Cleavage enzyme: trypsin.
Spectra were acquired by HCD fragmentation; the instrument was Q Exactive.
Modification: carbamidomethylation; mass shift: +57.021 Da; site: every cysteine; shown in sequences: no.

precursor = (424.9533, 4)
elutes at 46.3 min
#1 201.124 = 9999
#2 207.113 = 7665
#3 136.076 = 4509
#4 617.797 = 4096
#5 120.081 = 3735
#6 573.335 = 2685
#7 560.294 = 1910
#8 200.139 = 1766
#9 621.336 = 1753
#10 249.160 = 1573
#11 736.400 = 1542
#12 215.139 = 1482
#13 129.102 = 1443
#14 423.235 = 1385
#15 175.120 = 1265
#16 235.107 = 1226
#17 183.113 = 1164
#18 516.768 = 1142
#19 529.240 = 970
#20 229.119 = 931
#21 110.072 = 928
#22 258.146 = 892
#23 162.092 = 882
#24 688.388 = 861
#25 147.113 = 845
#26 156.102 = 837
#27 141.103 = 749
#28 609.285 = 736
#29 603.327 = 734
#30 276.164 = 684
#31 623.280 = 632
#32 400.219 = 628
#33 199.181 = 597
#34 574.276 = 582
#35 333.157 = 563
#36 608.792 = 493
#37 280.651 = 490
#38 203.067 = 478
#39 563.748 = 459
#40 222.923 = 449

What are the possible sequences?
DISFSDSEQKHFTR
Confidence: confident, 99%

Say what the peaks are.
a2 201.12 | internal SF-CO 207.11 | y10 2+ 617.80 | imm F 120.08 | y4 560.29 | y3 423.24 | y1 175.12 | internal SF 235.11 | y8 2+ 516.77 | b2 229.12 | imm H 110.07 | y5 688.39 | y10-NH3 2+ 609.29 | y2 276.16 | y6-NH3 2+ 400.22 | y9 2+ 574.28 | y10-H2O 2+ 608.79 | y4 2+ 280.65 | internal SD 203.07

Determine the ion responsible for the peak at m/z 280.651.
At m/z 280.651: y4 2+, corresponding to the last 4 residues (HFTR), charge 2+.

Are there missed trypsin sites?
1: after K10.

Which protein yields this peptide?
Uncharacterized protein (AXG93_4012s1350, A0A176VJV6), residues 200 to 213 (shared; other genes: 1).